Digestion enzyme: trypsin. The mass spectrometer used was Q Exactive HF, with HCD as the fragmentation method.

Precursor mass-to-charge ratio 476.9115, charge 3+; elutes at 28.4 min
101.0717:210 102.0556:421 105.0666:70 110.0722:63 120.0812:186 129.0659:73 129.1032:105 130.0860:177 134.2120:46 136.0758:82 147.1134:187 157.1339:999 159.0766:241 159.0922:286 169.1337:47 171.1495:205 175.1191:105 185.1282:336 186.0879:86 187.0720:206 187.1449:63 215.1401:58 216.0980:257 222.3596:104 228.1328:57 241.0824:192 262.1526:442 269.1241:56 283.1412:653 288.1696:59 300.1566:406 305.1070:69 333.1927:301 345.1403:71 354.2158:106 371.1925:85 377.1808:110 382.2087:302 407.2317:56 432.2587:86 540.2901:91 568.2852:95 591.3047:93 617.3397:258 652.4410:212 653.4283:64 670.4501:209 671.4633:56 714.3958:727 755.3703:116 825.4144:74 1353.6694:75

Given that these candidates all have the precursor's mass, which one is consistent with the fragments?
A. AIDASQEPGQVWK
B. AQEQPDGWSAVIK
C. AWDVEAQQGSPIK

A

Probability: 0.99
Annotated peaks: {"157.13": "a2", "714.40": "y6", "283.14": "PGQ internal", "102.06": "immonium E", "300.16": "b3", "185.13": "b2", "382.21": "PGQV internal", "333.19": "y2", "159.09": "immonium W", "617.34": "y5", "216.10": "SQ internal", "159.08": "AS internal", "101.07": "immonium Q", "187.07": "DA internal", "147.11": "y1", "130.09": "y1-NH3", "129.10": "y1-H2O", "568.29": "PGQVW internal", "186.09": "GQ internal", "432.26": "y3", "371.19": "b4", "825.41": "y7-H2O", "345.14": "SQE internal", "228.13": "QV internal"}